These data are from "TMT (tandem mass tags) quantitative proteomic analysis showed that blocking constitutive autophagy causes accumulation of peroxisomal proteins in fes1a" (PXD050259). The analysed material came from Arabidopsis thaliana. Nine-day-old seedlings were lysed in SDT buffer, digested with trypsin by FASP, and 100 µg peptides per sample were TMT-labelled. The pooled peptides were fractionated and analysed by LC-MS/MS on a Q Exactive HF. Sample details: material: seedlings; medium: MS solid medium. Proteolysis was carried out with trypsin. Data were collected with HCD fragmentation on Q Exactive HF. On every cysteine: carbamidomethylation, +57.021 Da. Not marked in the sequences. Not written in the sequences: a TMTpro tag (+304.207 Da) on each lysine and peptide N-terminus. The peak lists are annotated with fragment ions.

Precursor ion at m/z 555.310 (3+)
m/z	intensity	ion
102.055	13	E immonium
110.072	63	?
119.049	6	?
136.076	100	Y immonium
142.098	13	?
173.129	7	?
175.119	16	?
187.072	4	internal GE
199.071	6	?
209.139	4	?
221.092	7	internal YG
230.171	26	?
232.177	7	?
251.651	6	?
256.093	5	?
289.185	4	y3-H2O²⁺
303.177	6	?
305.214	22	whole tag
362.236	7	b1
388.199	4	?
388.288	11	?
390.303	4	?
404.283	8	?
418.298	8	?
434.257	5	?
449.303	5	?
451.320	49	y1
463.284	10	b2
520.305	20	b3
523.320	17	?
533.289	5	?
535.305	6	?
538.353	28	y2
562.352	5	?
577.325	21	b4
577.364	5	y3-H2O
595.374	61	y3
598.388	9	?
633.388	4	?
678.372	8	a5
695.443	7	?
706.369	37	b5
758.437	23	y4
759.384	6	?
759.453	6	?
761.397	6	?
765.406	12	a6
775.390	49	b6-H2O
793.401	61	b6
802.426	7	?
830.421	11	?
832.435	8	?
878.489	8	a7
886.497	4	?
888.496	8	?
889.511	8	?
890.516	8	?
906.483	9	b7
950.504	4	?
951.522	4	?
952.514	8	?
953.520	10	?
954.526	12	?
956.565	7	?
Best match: GTGGESIYGSK, probability 99%
Modifications: only the fixed ones | Share of listed intensity explained: 60% | Cleavages seen: 10 of 10 | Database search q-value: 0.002 | Observed mass: 1662.908 Da | Termini: one end was not made by the enzyme | Residues the ladder does not order: none